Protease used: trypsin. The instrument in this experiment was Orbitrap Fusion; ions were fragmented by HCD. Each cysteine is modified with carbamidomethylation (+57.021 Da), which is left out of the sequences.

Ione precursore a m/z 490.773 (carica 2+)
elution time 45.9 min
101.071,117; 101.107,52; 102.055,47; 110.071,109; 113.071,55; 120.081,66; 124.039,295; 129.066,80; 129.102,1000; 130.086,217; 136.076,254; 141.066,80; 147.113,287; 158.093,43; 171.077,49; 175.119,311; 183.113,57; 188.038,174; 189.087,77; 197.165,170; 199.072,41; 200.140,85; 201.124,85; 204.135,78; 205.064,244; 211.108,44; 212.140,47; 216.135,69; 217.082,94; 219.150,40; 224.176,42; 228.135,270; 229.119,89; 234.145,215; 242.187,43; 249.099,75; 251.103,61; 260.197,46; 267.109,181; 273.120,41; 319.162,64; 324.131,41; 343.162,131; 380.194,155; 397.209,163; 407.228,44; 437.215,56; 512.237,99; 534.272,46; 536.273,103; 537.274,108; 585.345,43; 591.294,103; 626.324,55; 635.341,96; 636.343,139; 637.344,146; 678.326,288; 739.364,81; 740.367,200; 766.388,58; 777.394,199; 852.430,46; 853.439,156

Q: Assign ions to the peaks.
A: 147.113: y1 +K, 234.145: y2 +S, 397.209: y3 +Y, 512.237: y4 +D, 739.364: y6 +NL, 242.187: b2 +KI, 129.102: y1-H2O, 130.086: y1-NH3, 216.135: y2-H2O, 224.176: b2-H2O, 101.107: a1, 136.076: immonium Y

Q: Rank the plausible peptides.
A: KINLDYSK (99%)
Likely co-fragmented peptide: GM(ox)VSGMIDR (2+, m/z 491.23): 175.119: y1, 205.064: b2, 534.272: y4, 591.294: y5, 678.326: y6, 777.394: y7